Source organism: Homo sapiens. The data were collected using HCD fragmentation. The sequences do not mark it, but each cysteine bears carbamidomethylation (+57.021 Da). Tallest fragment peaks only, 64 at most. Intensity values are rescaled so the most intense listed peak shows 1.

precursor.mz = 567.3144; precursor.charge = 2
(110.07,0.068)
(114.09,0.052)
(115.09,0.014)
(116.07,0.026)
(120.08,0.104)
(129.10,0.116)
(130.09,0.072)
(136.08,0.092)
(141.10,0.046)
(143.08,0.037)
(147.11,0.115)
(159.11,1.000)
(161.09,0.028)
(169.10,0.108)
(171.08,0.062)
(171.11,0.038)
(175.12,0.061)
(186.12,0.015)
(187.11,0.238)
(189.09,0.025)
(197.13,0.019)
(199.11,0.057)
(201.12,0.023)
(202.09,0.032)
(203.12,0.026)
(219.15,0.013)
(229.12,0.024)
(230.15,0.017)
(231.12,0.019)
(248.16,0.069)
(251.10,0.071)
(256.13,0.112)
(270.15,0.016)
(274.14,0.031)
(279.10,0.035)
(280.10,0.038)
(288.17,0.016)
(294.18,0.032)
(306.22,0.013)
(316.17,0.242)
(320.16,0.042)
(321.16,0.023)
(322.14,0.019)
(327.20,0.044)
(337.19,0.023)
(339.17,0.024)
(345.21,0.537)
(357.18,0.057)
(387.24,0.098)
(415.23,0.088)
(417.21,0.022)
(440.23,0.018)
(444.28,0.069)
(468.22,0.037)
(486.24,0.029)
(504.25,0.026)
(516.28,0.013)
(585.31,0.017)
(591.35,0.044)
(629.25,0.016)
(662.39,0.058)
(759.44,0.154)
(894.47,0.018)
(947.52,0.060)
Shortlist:
1. SVSTPAFVPTK [99%]
Error: +1.3 ppm; Cleavages seen: 9 of 10; From protein: AP-3 complex subunit beta-1 (AP3B1, O00203); Location: 859-869; Protein's organism: Homo sapiens
Ions assigned: {"120.08": "imm F", "129.10": "y1-H2O", "130.09": "y1-NH3", "147.11": "y1", "159.11": "a2", "161.09": "int(ST-CO)", "169.10": "b2-H2O", "171.08": "int(ST-H2O)", "171.11": "int(TP-CO)", "187.11": "b2", "189.09": "int(ST)", "197.13": "int(VP)", "199.11": "int(TP)", "230.15": "y2-H2O", "248.16": "y2", "256.13": "b3-H2O", "270.15": "int(TPA)", "274.14": "b3", "316.17": "int(PAF)", "327.20": "y3-H2O", "345.21": "y3", "357.18": "b4-H2O", "415.23": "int(PAFV)", "417.21": "int(TPAF)", "444.28": "y4", "591.35": "y5", "662.39": "y6", "759.44": "y7", "947.52": "y9"}